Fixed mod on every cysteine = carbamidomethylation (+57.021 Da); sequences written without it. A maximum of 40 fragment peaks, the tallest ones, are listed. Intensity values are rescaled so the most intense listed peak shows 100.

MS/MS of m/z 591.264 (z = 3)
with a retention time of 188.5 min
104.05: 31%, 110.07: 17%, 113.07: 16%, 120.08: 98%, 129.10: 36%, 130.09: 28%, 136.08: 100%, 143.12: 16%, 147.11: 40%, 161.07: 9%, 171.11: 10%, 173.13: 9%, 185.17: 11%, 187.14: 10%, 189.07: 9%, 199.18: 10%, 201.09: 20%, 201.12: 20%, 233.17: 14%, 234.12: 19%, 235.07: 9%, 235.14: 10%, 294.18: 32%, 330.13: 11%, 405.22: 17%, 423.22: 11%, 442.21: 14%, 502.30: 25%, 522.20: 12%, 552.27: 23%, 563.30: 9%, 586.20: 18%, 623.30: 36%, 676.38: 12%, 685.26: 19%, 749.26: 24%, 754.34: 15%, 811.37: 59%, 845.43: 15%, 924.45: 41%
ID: YGM(ox)SMYVLGMAEEFK - toss-up, 50% / YGMSM(ox)YVLGMAEEFK - toss-up, 45%
The fragments leave the site open.
Protein: Hydroxysteroid dehydrogenase-like protein 2 (HSDL2, Q6YN16)
Location: 173-187
Taxon: Homo sapiens
Observed mass: 1770.770 Da
Fragment ions (best match): M immonium = 104.05 | F immonium = 120.08 | y1-H2O = 129.10 | y1-NH3 = 130.09 | Y immonium = 136.08 | int LG-CO = 143.12 | y1 = 147.11 | int GM-CO = 161.07 | int LG = 171.11 | int GM = 189.07 | int AE = 201.09 | int M(ox)S = 235.07 | y2 = 294.18 | int AEE = 330.13 | y3-H2O = 405.22 | y3 = 423.22 | b5-CH4SO = 522.20 | y4 = 552.27 | b5 = 586.20 | y5 = 623.30 | b6-CH4SO = 685.26 | b6 = 749.26 | y6 = 754.34 | y7 = 811.37 | y8 = 924.45

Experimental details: The sample is from Homo sapiens. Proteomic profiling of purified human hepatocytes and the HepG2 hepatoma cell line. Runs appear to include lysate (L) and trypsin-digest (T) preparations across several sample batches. Conditions of this sample: method: Q Exactive, LC-MS/MS. Proteolytic enzyme: trypsin. The data were collected using HCD fragmentation.